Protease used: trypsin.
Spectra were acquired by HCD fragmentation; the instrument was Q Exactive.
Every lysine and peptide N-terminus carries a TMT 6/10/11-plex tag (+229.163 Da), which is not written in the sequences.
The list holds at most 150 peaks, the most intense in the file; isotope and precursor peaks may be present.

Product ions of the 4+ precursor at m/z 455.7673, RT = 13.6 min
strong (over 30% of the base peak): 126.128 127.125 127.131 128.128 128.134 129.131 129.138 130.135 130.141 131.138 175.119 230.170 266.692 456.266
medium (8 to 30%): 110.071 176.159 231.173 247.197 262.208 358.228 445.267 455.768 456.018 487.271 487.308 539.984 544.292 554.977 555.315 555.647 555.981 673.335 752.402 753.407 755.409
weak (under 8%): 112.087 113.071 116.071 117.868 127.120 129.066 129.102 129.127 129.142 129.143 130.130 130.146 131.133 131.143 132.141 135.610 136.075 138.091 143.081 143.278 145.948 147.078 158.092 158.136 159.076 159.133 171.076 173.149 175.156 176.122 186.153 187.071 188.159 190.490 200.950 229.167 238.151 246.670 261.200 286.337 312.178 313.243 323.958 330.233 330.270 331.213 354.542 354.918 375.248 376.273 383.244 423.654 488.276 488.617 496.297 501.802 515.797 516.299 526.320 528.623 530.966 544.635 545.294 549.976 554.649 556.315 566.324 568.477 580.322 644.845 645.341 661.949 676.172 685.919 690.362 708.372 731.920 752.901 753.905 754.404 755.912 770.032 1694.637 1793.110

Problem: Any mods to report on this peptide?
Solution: No, there is none to report.

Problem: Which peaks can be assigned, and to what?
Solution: 175.119 is y1 +R, 266.692 is y2++ +K, 331.213 is y3++ +E, 383.244 is y5+++ +KE, 445.267 is y7+++ +GE, 731.920 is y8++ +E, 358.228 is b1 +Q, 487.271 is b2 +E, 544.292 is b3 +G, 673.335 is b4 +E, 515.797 is b5++ +K, 580.322 is b6++ +E, 644.845 is b7++ +E, 158.092 is y1-NH3, 330.233 is a1, 645.341 is a4, 455.768 is parent++++, 112.087 is R-NH3 immonium, 230.170 is intact tag, 126.128 is tag reporter, 127.120 is tag reporter, 127.125 is tag reporter, 127.131 is tag reporter, 128.128 is tag reporter, 128.134 is tag reporter, 129.127 is tag reporter, 129.131 is tag reporter, 129.138 is tag reporter, 129.142 is tag reporter, 129.143 is tag reporter, 130.130 is tag reporter, 130.135 is tag reporter, 130.141 is tag reporter, 130.146 is tag reporter, 131.133 is tag reporter, 131.138 is tag reporter, 131.143 is tag reporter, 132.141 is tag reporter isotope, 176.122 is y1 isotope, 231.173 is intact tag isotope, 456.018 is parent++++ isotope, 456.266 is parent++++ 2nd isotope, 488.276 is b2 isotope, 516.299 is b5++ isotope, 545.294 is b3 isotope

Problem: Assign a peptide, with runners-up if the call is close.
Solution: QEGEKEEKR - 99%

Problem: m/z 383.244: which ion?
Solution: The peak at m/z 383.244 is the ion y5+++, which here means the last 5 residues (KEEKR), charge 3+.